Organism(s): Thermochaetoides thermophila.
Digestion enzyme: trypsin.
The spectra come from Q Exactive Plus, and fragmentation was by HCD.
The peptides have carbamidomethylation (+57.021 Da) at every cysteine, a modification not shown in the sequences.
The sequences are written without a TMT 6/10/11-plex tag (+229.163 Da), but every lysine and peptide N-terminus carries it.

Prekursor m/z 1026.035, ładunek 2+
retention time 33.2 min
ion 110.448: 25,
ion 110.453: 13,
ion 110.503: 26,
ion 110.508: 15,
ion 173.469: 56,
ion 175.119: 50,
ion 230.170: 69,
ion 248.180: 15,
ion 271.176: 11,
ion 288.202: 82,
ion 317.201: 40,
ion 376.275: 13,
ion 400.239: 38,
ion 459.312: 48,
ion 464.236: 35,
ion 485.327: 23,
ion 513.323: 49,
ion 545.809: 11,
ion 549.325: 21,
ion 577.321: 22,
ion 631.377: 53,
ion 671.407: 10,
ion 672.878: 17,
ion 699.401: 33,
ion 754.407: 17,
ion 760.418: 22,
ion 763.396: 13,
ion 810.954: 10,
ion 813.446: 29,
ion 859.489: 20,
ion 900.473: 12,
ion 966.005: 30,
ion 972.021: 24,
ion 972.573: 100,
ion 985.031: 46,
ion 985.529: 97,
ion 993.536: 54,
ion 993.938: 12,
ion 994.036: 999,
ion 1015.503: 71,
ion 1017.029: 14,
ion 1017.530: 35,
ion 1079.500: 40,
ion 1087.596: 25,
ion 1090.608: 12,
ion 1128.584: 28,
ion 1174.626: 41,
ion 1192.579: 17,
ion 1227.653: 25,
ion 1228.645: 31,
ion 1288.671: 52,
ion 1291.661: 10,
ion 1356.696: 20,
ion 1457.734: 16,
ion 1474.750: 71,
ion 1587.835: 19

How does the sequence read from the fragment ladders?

Charge 2+ and m/z 1026.035 put the neutral mass of the precursor at 2050.055 Da.

y ions in order from the C-terminus, measured from water plus a proton (19.018):
y1 175.119: +156.101 = R
y2 288.202: +113.083 = L/I
y(n) 631.377: +343.175 = a gap of unknown composition
y(n) 760.418: +129.041 = E
y(n) 859.489: +99.071 = V
y(n) 972.573: +113.084 = L/I
y(n) 1087.596: +115.023 = D
y(n) 1174.626: +87.030 = S
y(n) 1288.671: +114.045 = N
y(n) 1474.750: +186.079 = W
y(n) 1587.835: +113.085 = L/I
Gap between the last y ion and the whole peptide (MH+): 463.23 = a gap consistent with M(+15.99) + S, after taking off the terminal +229.16

b series read N-terminus first; origin at a proton (1.007):
b1 317.201: +316.194 = S with the terminal +229.16
b2 464.236: +147.035 = M(+15.99)
b3 577.321: +113.085 = L/I
b4 763.396: +186.075 = W
b(n) 1079.500: +316.104 = a gap of unknown composition
b(n) 1192.579: +113.079 = L/I
b(n) 1291.661: +99.082 = V

What the steps support is SM(ox)LWNSDLVE(343.175 Da)LR; they leave the rest open. I and L are not distinguished.

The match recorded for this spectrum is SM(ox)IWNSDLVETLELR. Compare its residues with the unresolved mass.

- TLE: calculated 343.174, observed 343.175
The peptide's calculated mass is 2050.061 Da.

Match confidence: 0.99
Peak labels: y1 (175.119), y2 (288.202), y5 (631.377), y6 (760.418), y7 (859.489), y8 (972.573), y9 (1087.596), y10 (1174.626), y11 (1288.671), y12 (1474.750), y13 (1587.835), b1 (317.201), b2 (464.236), b3 (577.321), b4 (763.396), b7 (1079.500), b8 (1192.579), b9 (1291.661), y2-17 (271.176), y12-17 (1457.734), b2-64 (400.239), b3-64 (513.323), b4-64 (699.401), b5-64 (813.446), b6-64 (900.473), b7-64 (1015.503), b8-64 (1128.584), b9-64 (1227.653), b10-64 (1356.696), a3 (549.325), precursor-64^2 (994.036), precursor-18^2 (1017.029), precursor-17^2 (1017.530), cleaved tag (230.170)